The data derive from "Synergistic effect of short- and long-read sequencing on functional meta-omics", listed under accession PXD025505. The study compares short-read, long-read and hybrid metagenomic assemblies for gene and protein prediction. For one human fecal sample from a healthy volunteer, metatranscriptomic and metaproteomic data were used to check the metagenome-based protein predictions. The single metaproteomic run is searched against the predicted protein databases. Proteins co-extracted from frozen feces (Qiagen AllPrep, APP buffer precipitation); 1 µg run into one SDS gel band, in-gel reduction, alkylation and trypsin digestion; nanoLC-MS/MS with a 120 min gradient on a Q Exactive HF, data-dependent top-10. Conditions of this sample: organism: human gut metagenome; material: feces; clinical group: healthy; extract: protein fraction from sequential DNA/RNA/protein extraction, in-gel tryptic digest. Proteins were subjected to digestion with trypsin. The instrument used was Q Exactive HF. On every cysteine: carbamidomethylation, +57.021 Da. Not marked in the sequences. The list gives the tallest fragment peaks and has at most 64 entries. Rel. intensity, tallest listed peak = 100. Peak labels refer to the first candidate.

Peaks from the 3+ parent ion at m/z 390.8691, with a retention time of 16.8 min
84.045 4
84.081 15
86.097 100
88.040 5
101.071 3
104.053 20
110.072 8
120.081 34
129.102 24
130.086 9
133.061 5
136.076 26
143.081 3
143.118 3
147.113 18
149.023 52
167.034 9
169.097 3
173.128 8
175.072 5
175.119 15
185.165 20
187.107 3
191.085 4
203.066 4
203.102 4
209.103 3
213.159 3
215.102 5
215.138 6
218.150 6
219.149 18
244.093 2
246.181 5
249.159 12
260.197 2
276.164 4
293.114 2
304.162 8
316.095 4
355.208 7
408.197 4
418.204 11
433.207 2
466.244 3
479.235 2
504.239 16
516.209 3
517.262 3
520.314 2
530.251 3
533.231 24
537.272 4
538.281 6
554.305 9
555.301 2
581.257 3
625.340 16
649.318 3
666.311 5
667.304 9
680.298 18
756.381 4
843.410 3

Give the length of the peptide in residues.
Number of residues: 11.

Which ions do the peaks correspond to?
147.113 (y1 +K); 218.150 (y2 +A); 355.208 (y3 +H); 554.305 (y5 +AQ); 625.340 (y6 +A); 756.381 (y7 +M); 843.410 (y8 +S); 213.159 (b2 +IV); 129.102 (y1-H2O); 130.086 (y1-NH3); 466.244 (y4-NH3); 537.272 (y5-NH3); 185.165 (a2); 408.197 (int AAQH); 84.045 (Imm-Q-NH3); 84.081 (Imm-K-NH3); 86.097 (Imm-L/I); 88.040 (Imm-D); 101.071 (Imm-Q); 104.053 (Imm-M); 110.072 (Imm-H)

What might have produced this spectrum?
IVDSMAAQHAK, confident

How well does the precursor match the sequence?
theoretical_mz=390.8694; error=-0.7 ppm.